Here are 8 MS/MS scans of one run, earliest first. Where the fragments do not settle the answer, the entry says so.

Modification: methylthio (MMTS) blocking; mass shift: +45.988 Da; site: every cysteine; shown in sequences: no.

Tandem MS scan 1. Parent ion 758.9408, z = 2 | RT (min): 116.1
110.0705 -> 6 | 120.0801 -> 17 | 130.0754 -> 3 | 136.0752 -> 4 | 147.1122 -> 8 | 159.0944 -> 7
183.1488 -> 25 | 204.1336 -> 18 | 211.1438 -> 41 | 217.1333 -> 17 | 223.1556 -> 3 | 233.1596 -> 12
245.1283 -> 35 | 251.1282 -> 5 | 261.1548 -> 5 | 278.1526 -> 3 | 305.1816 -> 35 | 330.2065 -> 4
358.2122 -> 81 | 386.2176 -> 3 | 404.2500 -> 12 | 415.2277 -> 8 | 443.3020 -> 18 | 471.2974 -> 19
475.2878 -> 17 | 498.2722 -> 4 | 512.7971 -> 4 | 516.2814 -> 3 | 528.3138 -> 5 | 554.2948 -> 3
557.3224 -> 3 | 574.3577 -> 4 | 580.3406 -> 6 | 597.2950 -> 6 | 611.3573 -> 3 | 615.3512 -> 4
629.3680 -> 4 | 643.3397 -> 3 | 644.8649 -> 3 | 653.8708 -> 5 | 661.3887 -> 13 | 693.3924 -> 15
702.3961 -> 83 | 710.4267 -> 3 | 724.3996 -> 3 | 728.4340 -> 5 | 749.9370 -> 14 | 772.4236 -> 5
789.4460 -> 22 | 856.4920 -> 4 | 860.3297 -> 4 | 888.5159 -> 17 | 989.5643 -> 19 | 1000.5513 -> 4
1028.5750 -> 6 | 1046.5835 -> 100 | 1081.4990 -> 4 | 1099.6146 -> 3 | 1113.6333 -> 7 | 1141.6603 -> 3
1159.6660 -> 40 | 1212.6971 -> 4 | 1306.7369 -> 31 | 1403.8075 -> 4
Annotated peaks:
147.1122 → y1
204.1336 → y2
305.1816 → y3
404.2500 → y4
475.2878 → y5
574.3577 → y6
661.3887 → y7
789.4460 → y8
888.5159 → y9
989.5643 → y10
1046.5835 → y11
1159.6660 → y12
580.3406 → y12(2+)
1306.7369 → y13
653.8708 → y13(2+)
702.3961 → y14(2+)
211.1438 → b2
358.2122 → b3
471.2974 → b4
528.3138 → b5
629.3680 → b6
728.4340 → b7
856.4920 → b8
1113.6333 → b11
1212.6971 → b12
557.3224 → y6-NH3
772.4236 → y8-NH3
386.2176 → y8-H2O(2+)
1028.5750 → y11-H2O
1141.6603 → y12-H2O
644.8649 → y13-H2O(2+)
693.3924 → y14-H2O(2+)
611.3573 → b6-H2O
710.4267 → b7-H2O
183.1488 → a2
443.3020 → a4
749.9370 → precursor-H2O(2+)
217.1333 → int(PF-CO)
245.1283 → int(PF)
516.2814 → int(PFIGT)
615.3512 → int(PFIGTV)
120.0801 → immonium F
Leading candidate: LPFIGTVQSVAVTGK
Reliability: 99%
Other contenders: none close
PTMs: none
Mass error: +0.6 ppm
Bond coverage: 14 of 14
Specificity: one end was not made by the enzyme
Residues the ladder does not order: none

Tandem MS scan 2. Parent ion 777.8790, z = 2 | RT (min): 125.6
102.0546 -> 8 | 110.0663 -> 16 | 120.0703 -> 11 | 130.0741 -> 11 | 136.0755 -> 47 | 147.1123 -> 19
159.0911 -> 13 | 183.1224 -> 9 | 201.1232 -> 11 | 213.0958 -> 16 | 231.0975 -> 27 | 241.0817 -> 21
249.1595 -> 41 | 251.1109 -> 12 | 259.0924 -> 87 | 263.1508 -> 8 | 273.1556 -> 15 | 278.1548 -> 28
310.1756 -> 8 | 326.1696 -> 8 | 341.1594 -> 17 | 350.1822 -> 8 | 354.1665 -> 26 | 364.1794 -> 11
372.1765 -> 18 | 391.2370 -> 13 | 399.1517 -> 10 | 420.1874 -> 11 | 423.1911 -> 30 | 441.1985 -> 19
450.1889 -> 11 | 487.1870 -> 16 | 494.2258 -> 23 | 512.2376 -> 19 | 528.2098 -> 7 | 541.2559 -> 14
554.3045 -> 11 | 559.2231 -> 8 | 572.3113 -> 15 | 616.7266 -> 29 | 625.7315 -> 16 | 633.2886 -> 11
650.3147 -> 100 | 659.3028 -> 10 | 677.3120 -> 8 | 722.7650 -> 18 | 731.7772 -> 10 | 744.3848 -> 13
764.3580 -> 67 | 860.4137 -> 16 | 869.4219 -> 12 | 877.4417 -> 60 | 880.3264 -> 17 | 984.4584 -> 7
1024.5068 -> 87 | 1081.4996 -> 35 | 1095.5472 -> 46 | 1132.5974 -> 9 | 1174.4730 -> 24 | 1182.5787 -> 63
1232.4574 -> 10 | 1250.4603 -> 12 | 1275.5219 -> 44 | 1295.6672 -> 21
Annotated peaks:
147.1123 → y1
310.1756 → y2
650.3147 → y5
764.3580 → y6
877.4417 → y7
1024.5068 → y8
1095.5472 → y9
1182.5787 → y10
1295.6672 → y11
259.0924 → b2
372.1765 → b3
677.3120 → b6
633.2886 → y5-NH3
860.4137 → y7-NH3
241.0817 → b2-H2O
354.1665 → b3-H2O
441.1985 → b4-H2O
512.2376 → b5-H2O
659.3028 → b6-H2O
984.4584 → b9-NH3
102.0546 → a1
231.0975 → a2
201.1232 → int(LS)
136.0755 → immonium Y
Leading candidate: EELSAFLNPENYK selected as M+1
Reliability: 99%
Other contenders: none close
PTMs: none
Bond coverage: 9 of 12
Residues the ladder does not order: P9-N11

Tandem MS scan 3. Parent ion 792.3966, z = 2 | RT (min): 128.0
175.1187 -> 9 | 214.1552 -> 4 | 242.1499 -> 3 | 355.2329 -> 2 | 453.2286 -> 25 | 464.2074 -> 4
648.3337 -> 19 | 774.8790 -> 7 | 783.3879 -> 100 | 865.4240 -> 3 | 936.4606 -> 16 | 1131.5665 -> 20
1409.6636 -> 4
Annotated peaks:
175.1187 → y1
453.2286 → y3
865.4240 → y7
936.4606 → y8
242.1499 → b2
355.2329 → b3
648.3337 → b6
1131.5665 → b11
1409.6636 → b13
214.1552 → a2
783.3879 → precursor-H2O(2+)
Leading candidate: QILVGDAPSLDMFR, carrying a sodium ion in place of a proton (+21.982 Da) at an undetermined site
Reliability: 40%
Other contenders: none close

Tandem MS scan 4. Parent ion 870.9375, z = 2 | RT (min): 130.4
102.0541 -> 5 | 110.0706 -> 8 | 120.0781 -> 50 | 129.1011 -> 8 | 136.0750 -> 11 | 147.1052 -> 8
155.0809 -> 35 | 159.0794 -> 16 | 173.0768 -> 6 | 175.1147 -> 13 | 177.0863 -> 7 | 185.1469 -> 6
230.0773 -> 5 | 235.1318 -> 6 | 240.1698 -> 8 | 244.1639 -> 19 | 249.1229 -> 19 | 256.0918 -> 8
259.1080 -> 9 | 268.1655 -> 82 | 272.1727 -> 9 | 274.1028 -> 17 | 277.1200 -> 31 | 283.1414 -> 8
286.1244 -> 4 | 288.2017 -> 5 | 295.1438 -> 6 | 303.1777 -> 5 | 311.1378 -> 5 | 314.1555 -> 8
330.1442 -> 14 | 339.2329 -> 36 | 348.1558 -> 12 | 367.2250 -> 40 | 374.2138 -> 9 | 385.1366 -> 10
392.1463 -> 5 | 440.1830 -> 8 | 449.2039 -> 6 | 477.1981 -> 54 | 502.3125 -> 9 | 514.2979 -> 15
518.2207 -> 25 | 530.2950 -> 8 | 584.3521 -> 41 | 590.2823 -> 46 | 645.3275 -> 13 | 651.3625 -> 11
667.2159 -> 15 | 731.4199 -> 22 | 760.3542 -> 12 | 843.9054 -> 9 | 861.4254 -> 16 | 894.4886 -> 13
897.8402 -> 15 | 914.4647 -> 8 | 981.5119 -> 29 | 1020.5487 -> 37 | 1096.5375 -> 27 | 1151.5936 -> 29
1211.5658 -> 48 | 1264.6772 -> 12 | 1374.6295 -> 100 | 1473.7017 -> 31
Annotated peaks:
303.1777 → y2
374.2138 → y3
584.3521 → y5
731.4199 → y6
894.4886 → y7
981.5119 → y8
1096.5375 → y9
1211.5658 → y10
1374.6295 → y11
1473.7017 → y12
155.0809 → b2
268.1655 → b3
530.2950 → b5
645.3275 → b6
760.3542 → b7
240.1698 → a3
283.1414 → int(YF-CO)
311.1378 → int(YF)
120.0781 → immonium F
136.0750 → immonium Y
Leading candidate: PGLVYDDSYFPLAQR
Reliability: 99%
Other contenders: none close
PTMs: none
Mass error: +4.9 ppm
Bond coverage: 11 of 14
Specificity: one end was not made by the enzyme
Residues the ladder does not order: P1-G2, P11-L12, Q14-R15

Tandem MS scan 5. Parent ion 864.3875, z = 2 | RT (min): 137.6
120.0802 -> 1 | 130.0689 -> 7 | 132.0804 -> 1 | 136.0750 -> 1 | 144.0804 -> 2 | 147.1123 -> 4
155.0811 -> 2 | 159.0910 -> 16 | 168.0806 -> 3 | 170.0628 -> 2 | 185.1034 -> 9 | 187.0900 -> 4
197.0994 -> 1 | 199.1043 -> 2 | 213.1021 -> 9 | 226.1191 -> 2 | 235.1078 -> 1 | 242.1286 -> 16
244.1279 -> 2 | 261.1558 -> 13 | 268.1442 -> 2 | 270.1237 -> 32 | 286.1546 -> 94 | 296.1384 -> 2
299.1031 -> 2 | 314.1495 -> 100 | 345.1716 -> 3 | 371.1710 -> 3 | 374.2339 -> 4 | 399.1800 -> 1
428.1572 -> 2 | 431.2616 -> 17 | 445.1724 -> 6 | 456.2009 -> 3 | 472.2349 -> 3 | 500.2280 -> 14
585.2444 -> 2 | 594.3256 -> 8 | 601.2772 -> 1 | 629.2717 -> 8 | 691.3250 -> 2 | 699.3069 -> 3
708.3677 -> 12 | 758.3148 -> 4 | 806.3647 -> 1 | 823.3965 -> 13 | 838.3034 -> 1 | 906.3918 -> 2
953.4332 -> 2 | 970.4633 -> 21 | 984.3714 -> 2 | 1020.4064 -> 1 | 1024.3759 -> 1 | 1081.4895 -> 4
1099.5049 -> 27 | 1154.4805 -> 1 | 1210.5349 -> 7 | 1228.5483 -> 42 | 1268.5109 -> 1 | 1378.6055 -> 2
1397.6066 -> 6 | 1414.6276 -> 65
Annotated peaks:
147.1123 → y1
261.1558 → y2
431.2616 → y4
594.3256 → y5
708.3677 → y6
823.3965 → y7
970.4633 → y8
1099.5049 → y9
1228.5483 → y10
1414.6276 → y11
314.1495 → b2
500.2280 → b3
629.2717 → b4
758.3148 → b5
1020.4064 → b7
244.1279 → y2-NH3
806.3647 → y7-NH3
953.4332 → y8-NH3
1081.4895 → y9-H2O
1210.5349 → y10-H2O
1397.6066 → y11-NH3
699.3069 → y11-NH3(2+)
296.1384 → b2-H2O
286.1546 → a2
472.2349 → a3
601.2772 → a4
445.1724 → int(WEE)
120.0802 → immonium F
136.0750 → immonium Y
159.0910 → immonium W
Leading candidate: [Delta:H(2)C(2)]-TWWEEFDNYGLNK
Reliability: 85%
Other contenders: none close
PTMs: an acetaldehyde adduct on the N-terminus
Mass error: -1.3 ppm
Bond coverage: 10 of 12
Residues the ladder does not order: T1-W2, G10-L11

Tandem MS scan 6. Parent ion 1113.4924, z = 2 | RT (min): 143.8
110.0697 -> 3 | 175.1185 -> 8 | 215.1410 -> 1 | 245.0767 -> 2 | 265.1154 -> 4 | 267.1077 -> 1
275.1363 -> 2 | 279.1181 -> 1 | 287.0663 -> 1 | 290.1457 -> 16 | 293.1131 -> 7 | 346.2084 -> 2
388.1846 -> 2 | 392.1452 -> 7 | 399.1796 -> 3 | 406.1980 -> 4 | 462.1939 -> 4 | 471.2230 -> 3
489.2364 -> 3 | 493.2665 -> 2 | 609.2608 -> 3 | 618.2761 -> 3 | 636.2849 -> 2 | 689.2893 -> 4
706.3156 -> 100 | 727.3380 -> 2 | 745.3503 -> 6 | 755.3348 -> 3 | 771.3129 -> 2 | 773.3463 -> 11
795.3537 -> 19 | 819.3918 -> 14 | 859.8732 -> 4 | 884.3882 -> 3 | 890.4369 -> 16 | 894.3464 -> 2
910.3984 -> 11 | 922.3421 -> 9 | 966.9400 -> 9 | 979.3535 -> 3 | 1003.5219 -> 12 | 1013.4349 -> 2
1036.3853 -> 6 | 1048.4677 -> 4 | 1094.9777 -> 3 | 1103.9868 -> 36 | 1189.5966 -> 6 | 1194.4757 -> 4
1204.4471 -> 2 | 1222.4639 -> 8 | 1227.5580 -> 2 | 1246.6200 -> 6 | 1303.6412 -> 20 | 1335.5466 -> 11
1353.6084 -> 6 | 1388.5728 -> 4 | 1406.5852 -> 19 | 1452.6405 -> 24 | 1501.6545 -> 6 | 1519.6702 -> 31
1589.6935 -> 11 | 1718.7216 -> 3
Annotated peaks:
175.1185 → y1
290.1457 → y2
462.1939 → y4
609.2608 → y5
706.3156 → y6
819.3918 → y7
890.4369 → y8
1003.5219 → y9
1189.5966 → y10
1246.6200 → y11
1303.6412 → y12
1452.6405 → y13
1589.6935 → y14
795.3537 → y14(2+)
859.8732 → y15(2+)
910.3984 → y16(2+)
966.9400 → y17(2+)
1048.4677 → y18(2+)
293.1131 → b2
406.1980 → b3
636.2849 → b5
773.3463 → b6
922.3421 → b7
1036.3853 → b9
1222.4639 → b10
1335.5466 → b11
1406.5852 → b12
1519.6702 → b13
689.2893 → y6-NH3
388.1846 → b3-H2O
489.2364 → b4-H2O
618.2761 → b5-H2O
755.3348 → b6-H2O
1204.4471 → b10-H2O
1388.5728 → b12-H2O
1501.6545 → b13-H2O
265.1154 → a2
745.3503 → a6
894.3464 → a7
1194.4757 → a10
1103.9868 → precursor-H2O(2+)
215.1410 → int(LT)
267.1077 → int(EH)
110.0697 → immonium H
Leading candidate: EYLTEHCGGWLAIPFGDDR selected as M+1
Reliability: 99%
Other contenders: none close
PTMs: only the fixed ones
Bond coverage: 17 of 18
Residues the ladder does not order: G16-D17

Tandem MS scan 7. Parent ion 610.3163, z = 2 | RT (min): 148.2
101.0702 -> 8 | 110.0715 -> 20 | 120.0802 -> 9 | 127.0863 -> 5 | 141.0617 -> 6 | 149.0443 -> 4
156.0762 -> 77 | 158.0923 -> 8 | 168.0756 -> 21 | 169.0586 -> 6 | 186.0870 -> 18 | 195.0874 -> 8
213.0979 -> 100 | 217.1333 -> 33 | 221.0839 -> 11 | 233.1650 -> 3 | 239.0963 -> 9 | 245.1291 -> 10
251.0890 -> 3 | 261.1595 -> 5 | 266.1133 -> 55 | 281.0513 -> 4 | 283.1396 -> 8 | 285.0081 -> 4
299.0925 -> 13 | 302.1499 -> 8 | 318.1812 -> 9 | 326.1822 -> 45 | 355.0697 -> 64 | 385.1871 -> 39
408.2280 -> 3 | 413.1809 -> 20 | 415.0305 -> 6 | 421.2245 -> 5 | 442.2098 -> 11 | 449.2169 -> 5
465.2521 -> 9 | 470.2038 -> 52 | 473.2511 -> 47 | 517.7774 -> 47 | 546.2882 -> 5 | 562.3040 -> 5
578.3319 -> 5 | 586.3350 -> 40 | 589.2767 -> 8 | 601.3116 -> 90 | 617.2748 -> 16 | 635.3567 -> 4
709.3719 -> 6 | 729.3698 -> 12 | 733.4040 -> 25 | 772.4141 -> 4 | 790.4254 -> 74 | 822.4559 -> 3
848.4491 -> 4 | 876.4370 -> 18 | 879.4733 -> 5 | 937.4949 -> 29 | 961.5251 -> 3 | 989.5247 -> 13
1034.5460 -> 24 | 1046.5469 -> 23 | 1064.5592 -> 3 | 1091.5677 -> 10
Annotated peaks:
156.0762 → y1
213.0979 → y2
326.1822 → y3
473.2511 → y4
586.3350 → y5
733.4040 → y6
790.4254 → y7
937.4949 → y8
1034.5460 → y9
517.7774 → y9(2+)
1091.5677 → y10
546.2882 → y10(2+)
186.0870 → b2
283.1396 → b3
1064.5592 → b10
195.0874 → y2-H2O
168.0756 → b2-H2O
169.0586 → b2-NH3
266.1133 → b3-NH3
413.1809 → b4-NH3
470.2038 → b5-NH3
617.2748 → b6-NH3
729.3698 → b7-H2O
876.4370 → b8-H2O
989.5247 → b9-H2O
1046.5469 → b10-H2O
101.0702 → a1
158.0923 → a2
601.3116 → precursor-H2O(2+)
217.1333 → int(PF-CO)
233.1650 → int(FL-CO)
245.1291 → int(PF)
261.1595 → int(FL)
302.1499 → int(GPF)
318.1812 → int(GFL)
408.2280 → int(FLF)
449.2169 → int(PFGF)
465.2521 → int(FGFL)
562.3040 → int(PFGFL)
709.3719 → int(PFGFLF)
110.0715 → immonium H
120.0802 → immonium F
Leading candidate: QGPFGFLFLGH
Reliability: 99%
Other contenders: none close
PTMs: none
Mass error: -0.4 ppm
Bond coverage: 10 of 10
Specificity: one end was not made by the enzyme
Residues the ladder does not order: none

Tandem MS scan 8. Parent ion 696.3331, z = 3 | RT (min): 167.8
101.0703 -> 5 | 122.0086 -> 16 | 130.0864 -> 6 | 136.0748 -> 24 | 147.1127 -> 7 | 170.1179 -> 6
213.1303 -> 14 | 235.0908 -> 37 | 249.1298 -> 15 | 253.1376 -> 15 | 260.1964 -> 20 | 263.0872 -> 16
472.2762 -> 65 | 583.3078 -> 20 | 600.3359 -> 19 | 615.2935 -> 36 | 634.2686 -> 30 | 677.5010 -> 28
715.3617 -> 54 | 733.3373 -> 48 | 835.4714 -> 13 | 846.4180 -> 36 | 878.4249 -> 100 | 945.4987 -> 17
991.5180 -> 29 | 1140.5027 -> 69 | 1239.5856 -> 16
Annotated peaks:
147.1127 → y1
260.1964 → y2
472.2762 → y4
600.3359 → y5
715.3617 → y6
878.4249 → y7
991.5180 → y8
1140.5027 → y9
1239.5856 → y10
263.0872 → b2
634.2686 → b6
733.3373 → b7
846.4180 → b8
945.4987 → b9
130.0864 → y1-NH3
583.3078 → y5-NH3
235.0908 → a2
101.0703 → immonium Q
136.0748 → immonium Y
Leading candidate: ICTAQAVLVCLYDQPDLK selected as M+2
Reliability: 90%
Other contenders: none close
PTMs: only the fixed ones
Bond coverage: 12 of 17
Residues the ladder does not order: I1-C2, T3-A6, P15-D16

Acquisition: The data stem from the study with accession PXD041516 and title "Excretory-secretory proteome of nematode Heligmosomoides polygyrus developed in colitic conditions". The sample derives from Heligmosomoides polygyrus bakeri. The study compares the excretory-secretory proteins of Heligmosomoides polygyrus bakeri fourth-stage larvae, males and females, that developed in mice with dextran sulphate sodium-induced colitis or in untreated control mice. Larvae were collected six days after infection, cultured by sex, and their secreted proteins identified by LC-MS/MS. Sample details: material: excretory-secretory products; time: L4 stage (6 days post infection). Protease: trypsin. Measurements were performed with LTQ Orbitrap Elite as the instrument.